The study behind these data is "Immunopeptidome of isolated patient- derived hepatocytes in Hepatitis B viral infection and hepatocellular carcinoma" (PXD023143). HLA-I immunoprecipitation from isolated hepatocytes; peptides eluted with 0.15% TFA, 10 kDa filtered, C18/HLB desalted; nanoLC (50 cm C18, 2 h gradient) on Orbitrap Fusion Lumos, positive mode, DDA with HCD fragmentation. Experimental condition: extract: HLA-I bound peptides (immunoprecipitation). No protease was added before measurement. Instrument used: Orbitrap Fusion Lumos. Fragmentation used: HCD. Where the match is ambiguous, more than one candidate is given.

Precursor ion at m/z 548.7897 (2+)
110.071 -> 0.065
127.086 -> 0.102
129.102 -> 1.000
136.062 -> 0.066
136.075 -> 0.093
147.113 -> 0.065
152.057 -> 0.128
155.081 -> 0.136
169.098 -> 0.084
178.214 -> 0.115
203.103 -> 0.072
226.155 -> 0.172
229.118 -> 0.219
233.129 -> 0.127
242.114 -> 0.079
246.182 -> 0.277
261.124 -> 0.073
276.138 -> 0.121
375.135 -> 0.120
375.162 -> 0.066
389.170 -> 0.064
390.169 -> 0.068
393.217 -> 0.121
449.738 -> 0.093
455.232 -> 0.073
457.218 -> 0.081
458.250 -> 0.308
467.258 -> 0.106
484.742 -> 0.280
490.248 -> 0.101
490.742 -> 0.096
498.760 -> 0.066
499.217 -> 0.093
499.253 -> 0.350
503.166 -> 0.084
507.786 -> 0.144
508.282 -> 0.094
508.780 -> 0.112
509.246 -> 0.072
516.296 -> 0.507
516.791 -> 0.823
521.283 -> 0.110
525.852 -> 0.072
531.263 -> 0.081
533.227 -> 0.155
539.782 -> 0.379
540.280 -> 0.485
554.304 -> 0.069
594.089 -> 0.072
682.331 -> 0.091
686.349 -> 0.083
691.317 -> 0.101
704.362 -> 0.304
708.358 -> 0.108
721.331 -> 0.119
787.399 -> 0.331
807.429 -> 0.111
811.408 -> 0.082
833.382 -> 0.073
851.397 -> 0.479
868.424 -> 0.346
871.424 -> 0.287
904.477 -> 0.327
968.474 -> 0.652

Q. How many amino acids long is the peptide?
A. 9 residues in total.

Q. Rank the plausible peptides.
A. KPYESVM(ox)KV
Confidence: 0.99
Not ruled out: none close

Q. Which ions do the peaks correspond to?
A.
516.791: precursor-CH4SO^2
968.474: y8
540.280: precursor-NH3^2
851.397: b7
539.782: precursor-H2O^2
787.399: b7-CH4SO
904.477: y8-CH4SO
704.362: b6
871.424: y7
484.742: y8^2
246.182: y2
226.155: b2
393.217: y3
807.429: y7-CH4SO
708.358: y6
490.248: b8^2
136.075: Imm-Y
686.349: b6-H2O
833.382: b7-H2O
390.169: int(PYE)

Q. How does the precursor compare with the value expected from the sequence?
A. theoretical_mz=548.7890; error=+1.3 ppm.

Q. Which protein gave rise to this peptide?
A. Adenylosuccinate lyase (ADSL, P30566), residues 470 to 478.